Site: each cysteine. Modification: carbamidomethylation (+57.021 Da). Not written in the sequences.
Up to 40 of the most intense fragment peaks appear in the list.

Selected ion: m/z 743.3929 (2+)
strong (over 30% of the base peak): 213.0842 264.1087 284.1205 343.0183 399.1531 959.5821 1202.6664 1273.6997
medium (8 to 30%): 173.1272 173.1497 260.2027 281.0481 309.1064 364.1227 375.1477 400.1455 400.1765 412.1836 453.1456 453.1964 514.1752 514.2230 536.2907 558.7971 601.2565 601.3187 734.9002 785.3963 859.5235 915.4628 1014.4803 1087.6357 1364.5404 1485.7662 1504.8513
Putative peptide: DPADQTGESLLVIK
Conf.: 0.90
Monoisotopic mass: 1484.7722 Da
Precursor mass error: -0.7 ppm
Matched intensity: 41%
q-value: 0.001
From protein: Eukaryotic translation initiation factor 3 subunit I (LOC101509158, A0A1S2XQI4)
Residues: 130-143
Organism: Cicer arietinum
Observed mass: 1484.771 Da
Order not fixed by the main ion series: D1-P2, T6-K14
Fragment ions: b(2) at 213.0842, b(3) at 284.1205, b(4) at 399.1531, PADQ internal at 412.1836, y(9) at 959.5821, y(10) at 1087.6357, y(11) at 1202.6664, y(12) at 1273.6997

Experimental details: The sample was prepared from Cicer arietinum. Digested with trypsin. Instrument used: TripleTOF 6600.